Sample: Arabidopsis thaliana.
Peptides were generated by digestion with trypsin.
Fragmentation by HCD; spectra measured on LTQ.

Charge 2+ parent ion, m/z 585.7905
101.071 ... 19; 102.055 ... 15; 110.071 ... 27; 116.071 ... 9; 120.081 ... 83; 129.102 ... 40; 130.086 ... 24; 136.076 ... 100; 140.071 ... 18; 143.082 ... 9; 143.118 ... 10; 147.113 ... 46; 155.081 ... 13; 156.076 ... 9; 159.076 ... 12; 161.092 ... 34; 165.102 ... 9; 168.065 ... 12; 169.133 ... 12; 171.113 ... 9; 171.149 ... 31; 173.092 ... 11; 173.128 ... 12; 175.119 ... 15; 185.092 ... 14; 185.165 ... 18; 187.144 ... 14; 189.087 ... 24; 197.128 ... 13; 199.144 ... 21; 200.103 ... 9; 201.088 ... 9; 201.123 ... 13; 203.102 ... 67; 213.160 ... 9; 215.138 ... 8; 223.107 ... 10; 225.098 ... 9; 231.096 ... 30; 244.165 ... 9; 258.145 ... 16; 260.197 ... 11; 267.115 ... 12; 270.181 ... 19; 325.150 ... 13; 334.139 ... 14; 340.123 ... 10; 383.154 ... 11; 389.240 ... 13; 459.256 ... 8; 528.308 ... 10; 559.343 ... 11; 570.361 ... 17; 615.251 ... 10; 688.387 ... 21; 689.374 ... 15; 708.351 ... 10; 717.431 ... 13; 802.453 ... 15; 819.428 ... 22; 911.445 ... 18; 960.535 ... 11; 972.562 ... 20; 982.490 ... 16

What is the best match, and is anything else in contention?
TSYMEAVLEK
Confidence in the match: very strong, 99%

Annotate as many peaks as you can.
147.113 [y_1], 389.240 [y_3], 559.343 [y_5], 688.387 [y_6], 819.428 [y_7], 982.490 [y_8], 189.087 [b_2], 129.102 [y_1-18], 130.086 [y_1-17], 258.145 [y_2-18], 334.139 [b_3-18], 161.092 [a_2], 102.055 [immonium E], 136.076 [immonium Y]

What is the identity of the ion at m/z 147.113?
It is y_1 at m/z 147.113: the last residue (K), charge 1+.

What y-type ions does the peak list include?
y1, y3, y5, y6, y7 and y8.

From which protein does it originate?
Exocyst complex component SEC8 (SEC8, Q93YU5), residues 740 to 749; the same sequence is also encoded elsewhere (other genes: 1).